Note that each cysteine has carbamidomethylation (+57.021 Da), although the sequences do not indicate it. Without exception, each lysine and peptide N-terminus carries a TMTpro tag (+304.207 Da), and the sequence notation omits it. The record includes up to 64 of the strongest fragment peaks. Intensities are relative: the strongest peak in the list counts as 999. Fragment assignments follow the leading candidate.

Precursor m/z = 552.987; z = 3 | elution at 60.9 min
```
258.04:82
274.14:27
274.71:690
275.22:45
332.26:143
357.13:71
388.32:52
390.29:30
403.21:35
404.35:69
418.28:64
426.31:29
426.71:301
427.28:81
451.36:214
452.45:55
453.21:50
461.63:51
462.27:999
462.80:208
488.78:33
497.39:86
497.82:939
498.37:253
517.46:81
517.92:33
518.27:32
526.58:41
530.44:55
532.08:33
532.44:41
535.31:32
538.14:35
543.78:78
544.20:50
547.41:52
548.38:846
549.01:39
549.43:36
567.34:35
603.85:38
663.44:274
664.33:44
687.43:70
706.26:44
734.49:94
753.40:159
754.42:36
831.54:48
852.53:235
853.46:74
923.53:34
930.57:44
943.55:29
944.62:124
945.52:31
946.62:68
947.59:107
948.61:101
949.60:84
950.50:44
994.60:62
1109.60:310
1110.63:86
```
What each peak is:
m/z 274.71: y2 2+
m/z 332.26: y3 2+
m/z 403.21: y5 2+
m/z 404.35: b1
m/z 426.71: b5 2+
m/z 451.36: y1
m/z 452.45: y1 13C
m/z 462.27: b6 2+
m/z 497.82: b7 2+
m/z 517.46: y7 2+
m/z 530.44: y2-H2O
m/z 548.38: y2
m/z 567.34: b2
m/z 603.85: b9 2+
m/z 663.44: y3
m/z 664.33: y3 13C
m/z 734.49: y4
m/z 753.40: b4
m/z 754.42: b4 13C
m/z 852.53: b5
m/z 853.46: b5 13C
m/z 923.53: b6
m/z 994.60: b7
m/z 1109.60: b8
m/z 1110.63: b8 13C
Leading candidate: VYGEVAADPK
Assignment confidence: very strong, 99%
Molecular formula: C63[13C]14H123N13[15N]4O22
Backbone bonds with an ion: 9 of 9
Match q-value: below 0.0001
Protein: Probable allantoicase (alc, A0A291QJ86)
Neutral mass: 1655.939 Da

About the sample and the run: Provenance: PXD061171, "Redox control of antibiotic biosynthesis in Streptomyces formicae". Source organism: Streptomyces formicae. Protein cleavage by trypsin. For these measurements the instrument was Orbitrap Eclipse and fragmentation was done by CID. Fragment masses are of low resolution, good to about 0.5 m/z.